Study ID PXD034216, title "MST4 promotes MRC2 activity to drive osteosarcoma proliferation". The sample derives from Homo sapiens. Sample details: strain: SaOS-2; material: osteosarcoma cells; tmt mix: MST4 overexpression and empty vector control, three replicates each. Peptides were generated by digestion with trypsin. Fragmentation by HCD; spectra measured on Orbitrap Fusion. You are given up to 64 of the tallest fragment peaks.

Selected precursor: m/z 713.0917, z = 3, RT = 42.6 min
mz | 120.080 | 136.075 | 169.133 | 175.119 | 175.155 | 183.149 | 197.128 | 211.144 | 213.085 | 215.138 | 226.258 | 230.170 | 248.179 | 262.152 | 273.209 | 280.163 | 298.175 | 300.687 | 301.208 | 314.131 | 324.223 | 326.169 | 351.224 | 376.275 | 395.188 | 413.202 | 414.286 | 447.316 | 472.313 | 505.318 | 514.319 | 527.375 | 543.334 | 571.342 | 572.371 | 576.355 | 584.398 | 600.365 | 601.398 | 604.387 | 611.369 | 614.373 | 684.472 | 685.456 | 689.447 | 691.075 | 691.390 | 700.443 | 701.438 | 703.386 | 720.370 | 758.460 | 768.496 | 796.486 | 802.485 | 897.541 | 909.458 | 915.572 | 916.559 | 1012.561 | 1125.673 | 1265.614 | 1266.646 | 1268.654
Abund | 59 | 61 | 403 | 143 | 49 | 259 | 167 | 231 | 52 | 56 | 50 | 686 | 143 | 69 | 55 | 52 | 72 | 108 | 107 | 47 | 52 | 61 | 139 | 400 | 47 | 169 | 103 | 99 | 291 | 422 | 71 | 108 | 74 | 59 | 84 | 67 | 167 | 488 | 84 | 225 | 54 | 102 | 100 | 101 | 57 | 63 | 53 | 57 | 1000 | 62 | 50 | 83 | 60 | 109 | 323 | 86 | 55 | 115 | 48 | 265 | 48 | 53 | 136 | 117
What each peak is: y1 +K[TMT6plex] 376.275; y2 +E 505.318; y3 +V 604.387; y4 +P 701.438; y4²⁺ 351.224; y5 +T 802.485; y6 +L 915.572; b2 +NK[TMT6plex] 472.313; b3 +Q 600.365; b3²⁺ 300.687; b5 +PV 796.486; b6 +T 897.541; b7 +D 1012.561; a3 572.371; a5 768.496; int. PV-CO 169.133; int. PL-CO 183.149; int. PV 197.128; int. PL 211.144; int. DP 213.085; int. LT 215.138; int. PVT-H2O 280.163; int. PVT 298.175; int. DPL 326.169; int. PVTD 413.202; cleaved tag 230.170
Suggested sequence: NK[TMT6plex]QPVTDPLLTPVEK[TMT6plex]
Match confidence: almost certain
Not ruled out: n/a
PTMs: a TMT 6/10/11-plex tag on K2 and a TMT 6/10/11-plex tag on K15; Monoisotopic mass: 2136.2560 Da; Error: -1.3 ppm; Intensity explained: 68%; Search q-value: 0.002; Protein match: U3 small nucleolar RNA-associated protein 14 homolog A (UTP14A, Q9BVJ6); Location: 195-209; Measured neutral mass: 2136.253 Da